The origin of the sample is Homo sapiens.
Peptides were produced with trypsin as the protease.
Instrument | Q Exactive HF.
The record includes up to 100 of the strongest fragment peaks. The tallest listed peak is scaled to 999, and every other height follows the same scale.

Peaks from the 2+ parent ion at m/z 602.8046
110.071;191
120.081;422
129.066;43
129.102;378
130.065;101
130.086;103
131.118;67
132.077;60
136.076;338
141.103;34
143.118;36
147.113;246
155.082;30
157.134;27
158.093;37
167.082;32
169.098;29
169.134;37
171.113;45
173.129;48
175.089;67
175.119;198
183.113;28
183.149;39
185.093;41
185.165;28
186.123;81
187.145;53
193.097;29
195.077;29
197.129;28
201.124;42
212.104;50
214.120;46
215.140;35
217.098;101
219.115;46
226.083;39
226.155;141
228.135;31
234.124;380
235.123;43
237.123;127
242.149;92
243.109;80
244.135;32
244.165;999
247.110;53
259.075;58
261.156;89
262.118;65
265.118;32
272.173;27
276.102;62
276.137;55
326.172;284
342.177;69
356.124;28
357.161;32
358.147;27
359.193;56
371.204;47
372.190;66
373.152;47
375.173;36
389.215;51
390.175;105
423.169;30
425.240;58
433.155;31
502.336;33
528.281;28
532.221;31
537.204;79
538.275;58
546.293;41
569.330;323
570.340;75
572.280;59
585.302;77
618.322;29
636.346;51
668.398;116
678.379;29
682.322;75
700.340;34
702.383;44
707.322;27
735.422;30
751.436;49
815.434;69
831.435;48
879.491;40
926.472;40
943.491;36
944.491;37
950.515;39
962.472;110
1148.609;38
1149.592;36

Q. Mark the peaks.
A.
mz,ion
120.081,imm(F)
129.102,y1-H2O
130.086,y1-NH3
147.113,y1
226.155,y2-H2O
234.124,a2
244.165,y2
262.118,b2
326.172,internal PLD
359.193,y3
373.152,b3-NH3
390.175,b3
423.169,internal FQM[+15.9949]
425.240,internal VPLD
569.330,y5
572.280,b5-CH4SO
668.398,y6
751.436,y7-CH4SO
815.434,y7
879.491,y8-CH4SO
926.472,y8-NH3
943.491,y8
944.491,y8 M+1

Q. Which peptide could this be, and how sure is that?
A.
* NFQM[+15.9949]VPLDPK | secure